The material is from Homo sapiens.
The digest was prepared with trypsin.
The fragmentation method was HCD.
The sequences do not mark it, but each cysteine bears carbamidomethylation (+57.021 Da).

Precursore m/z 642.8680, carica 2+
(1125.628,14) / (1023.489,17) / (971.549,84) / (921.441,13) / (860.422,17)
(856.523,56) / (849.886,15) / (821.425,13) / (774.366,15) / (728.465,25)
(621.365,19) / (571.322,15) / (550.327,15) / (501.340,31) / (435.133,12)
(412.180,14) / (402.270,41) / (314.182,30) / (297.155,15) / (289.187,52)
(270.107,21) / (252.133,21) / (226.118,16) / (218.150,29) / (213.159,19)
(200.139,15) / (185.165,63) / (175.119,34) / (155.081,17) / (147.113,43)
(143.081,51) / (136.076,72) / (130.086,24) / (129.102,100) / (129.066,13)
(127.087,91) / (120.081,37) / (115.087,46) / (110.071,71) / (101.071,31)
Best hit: [+43.0058]-AAKDGANIVIAAK - 99%
PTMs: carbamylation on the N-terminus | Mass error: +1.3 ppm | Bonds covered: 9 of 12 | Protein: Hydroxysteroid dehydrogenase-like protein 2 (HSDL2, Q6YN16) | Location: 30-42 | Taxon: Homo sapiens | Order not shown by the fragments: A1-A2, G5-A6, N7-I8
Interpreted peaks:
y(1) 147.113
y(2) 218.150
y(3) 289.187
y(4) 402.270
y(5) 501.340
y(7) 728.465
y(9) 856.523
y(10) 971.549
y(11)(2+) 550.327
b(3) 314.182
y(1)-18 129.102
y(1)-17 130.086
y(2)-18 200.139
b(3)-17 297.155
b(4)-17 412.180